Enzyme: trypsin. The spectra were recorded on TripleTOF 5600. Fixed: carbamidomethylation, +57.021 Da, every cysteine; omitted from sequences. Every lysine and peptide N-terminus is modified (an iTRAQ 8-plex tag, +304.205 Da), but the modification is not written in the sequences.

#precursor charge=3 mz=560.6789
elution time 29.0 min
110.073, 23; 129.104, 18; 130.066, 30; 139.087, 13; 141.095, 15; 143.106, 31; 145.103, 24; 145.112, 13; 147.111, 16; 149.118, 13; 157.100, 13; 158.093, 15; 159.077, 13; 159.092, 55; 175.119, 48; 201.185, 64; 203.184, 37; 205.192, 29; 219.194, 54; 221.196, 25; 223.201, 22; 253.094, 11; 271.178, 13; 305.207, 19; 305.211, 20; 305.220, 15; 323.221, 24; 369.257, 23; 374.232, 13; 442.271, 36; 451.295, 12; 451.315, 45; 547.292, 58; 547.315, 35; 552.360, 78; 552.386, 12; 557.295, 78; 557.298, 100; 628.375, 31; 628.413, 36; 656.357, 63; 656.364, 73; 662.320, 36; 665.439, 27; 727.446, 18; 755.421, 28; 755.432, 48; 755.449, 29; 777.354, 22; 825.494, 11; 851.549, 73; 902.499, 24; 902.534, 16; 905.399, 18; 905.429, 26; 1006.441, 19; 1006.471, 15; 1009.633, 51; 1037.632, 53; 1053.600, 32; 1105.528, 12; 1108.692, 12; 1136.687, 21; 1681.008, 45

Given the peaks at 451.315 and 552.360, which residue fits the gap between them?
The gap comes to 101.045. The residue that fits is threonine (T), residue mass 101.048.

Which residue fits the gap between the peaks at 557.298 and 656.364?
Gap 99.066: valine (V), residue mass 99.068.

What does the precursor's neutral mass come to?
Computed: 1679.015 Da. Method: (m/z − 1.00728) × 3.

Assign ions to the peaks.
y1 +K 451.32; y2 +T 552.36; y3 +I 665.44; b1 +H 442.27; b2 +D 557.30; b3 +V 656.36; b4 +V 755.43; b5 +F 902.50; a3 628.38; Imm-H 110.07; intact tag 305.21

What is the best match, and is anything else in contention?
HDVVFLITK
Confidence: 99%